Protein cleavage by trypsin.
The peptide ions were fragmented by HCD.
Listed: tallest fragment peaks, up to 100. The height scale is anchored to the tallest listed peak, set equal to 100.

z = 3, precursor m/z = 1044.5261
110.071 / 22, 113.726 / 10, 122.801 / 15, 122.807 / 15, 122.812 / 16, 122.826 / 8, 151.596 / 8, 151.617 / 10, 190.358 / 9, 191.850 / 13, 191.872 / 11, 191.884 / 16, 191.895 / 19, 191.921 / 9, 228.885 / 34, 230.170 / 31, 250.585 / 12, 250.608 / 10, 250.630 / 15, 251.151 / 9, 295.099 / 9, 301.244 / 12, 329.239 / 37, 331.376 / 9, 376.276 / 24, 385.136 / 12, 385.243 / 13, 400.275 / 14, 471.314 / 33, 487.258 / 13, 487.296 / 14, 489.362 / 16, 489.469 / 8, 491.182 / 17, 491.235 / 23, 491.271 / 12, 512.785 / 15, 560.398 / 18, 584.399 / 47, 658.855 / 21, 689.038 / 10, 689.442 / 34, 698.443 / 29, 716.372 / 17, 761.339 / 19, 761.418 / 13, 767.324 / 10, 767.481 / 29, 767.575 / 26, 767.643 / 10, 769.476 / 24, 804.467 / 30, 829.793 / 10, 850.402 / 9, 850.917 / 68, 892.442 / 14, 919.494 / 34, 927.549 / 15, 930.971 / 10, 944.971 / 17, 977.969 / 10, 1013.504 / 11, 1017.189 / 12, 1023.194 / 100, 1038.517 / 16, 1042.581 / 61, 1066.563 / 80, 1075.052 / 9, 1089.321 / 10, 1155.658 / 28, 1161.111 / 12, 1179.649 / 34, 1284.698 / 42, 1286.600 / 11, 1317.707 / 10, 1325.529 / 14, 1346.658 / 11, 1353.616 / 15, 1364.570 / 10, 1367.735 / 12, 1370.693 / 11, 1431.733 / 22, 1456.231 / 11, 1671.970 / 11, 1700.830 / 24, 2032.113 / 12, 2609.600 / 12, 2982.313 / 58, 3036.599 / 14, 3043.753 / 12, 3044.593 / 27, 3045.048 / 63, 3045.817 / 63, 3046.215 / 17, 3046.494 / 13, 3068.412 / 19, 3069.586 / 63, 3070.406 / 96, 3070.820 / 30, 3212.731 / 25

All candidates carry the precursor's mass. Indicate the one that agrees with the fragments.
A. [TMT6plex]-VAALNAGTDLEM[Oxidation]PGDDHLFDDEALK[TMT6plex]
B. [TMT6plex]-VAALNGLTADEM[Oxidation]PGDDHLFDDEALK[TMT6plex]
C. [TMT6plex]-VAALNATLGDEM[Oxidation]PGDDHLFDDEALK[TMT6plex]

(A)
Matched ions (b and y): 24 for A, 21 for B and 22 for C.

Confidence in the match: almost certain, 99%
Labelled peaks: 110.071 imm. H | 230.170 whole tag | 301.244 a1 | 329.239 b1 | 376.276 y1 | 385.136 internal-PGDD | 400.275 b2 | 471.314 b3 | 489.362 y2 | 560.398 y3 | 584.399 b4 | 658.855 y9++ | 689.442 y4 | 698.443 b5 | 716.372 y10++ | 769.476 b6 | 804.467 y5 | 850.917 y13++ | 919.494 y6 | 927.549 b8 | 1023.194 parent-CH4SO+++ | 1038.517 parent-H2O+++ | 1042.581 b9 | 1066.563 y7 | 1155.658 b10 | 1179.649 y8 | 1284.698 b11 | 1286.600 b22++ | 1367.735 b12-CH4SO | 1431.733 b12 | 1700.830 b15